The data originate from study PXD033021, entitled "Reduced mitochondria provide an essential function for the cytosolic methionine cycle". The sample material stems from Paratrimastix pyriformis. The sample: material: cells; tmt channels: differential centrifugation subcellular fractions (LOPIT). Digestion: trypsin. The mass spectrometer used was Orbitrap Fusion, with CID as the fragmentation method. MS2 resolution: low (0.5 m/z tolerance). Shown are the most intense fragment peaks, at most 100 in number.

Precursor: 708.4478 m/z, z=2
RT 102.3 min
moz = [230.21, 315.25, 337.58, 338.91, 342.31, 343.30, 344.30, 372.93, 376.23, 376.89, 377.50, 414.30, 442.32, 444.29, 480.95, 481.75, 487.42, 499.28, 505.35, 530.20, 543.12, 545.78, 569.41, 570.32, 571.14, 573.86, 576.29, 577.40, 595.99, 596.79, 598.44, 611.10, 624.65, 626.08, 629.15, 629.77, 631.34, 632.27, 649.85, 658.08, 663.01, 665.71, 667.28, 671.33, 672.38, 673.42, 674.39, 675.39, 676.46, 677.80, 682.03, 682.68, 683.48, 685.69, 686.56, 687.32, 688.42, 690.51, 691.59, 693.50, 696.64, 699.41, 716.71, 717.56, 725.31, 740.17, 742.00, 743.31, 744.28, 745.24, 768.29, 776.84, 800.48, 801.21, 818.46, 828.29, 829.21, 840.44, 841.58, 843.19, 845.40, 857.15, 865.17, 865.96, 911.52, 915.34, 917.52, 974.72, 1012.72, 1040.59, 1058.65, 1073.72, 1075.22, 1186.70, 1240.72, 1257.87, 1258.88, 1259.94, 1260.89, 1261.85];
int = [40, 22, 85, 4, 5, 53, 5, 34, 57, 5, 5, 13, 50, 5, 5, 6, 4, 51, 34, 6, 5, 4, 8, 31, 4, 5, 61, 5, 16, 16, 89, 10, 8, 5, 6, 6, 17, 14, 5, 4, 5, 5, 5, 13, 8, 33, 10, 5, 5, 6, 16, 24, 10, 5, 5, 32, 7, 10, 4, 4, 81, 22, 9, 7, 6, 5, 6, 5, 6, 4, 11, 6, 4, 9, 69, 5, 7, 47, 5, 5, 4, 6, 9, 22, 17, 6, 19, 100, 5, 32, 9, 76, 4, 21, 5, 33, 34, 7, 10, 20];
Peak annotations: 376.23 = y1; 505.35 = y2; 576.29 = y3; 818.46 = y5; 917.52 = y6; 974.72 = y7; 1073.72 = y8; 343.30 = b1; 442.32 = b2; 499.28 = b3; 598.44 = b4; 840.44 = b6; 911.52 = b7; 1040.59 = b8; 800.48 = y5-18; 693.50 = b5-18; 315.25 = a1; 414.30 = a2; 699.41 = prec-18^2; 577.40 = y3+i; 841.58 = b6+i
Candidate peptides: {"[+229.1629]-LVGVIEAEK[+229.1629]": 0.99}
Mass error: +0.7 ppm
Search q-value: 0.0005
Protein match: Uncharacterized protein (PAPYR_7294, A0ABQ8UDC2)
Species: Paratrimastix pyriformis
Precursor neutral mass: 1414.881 Da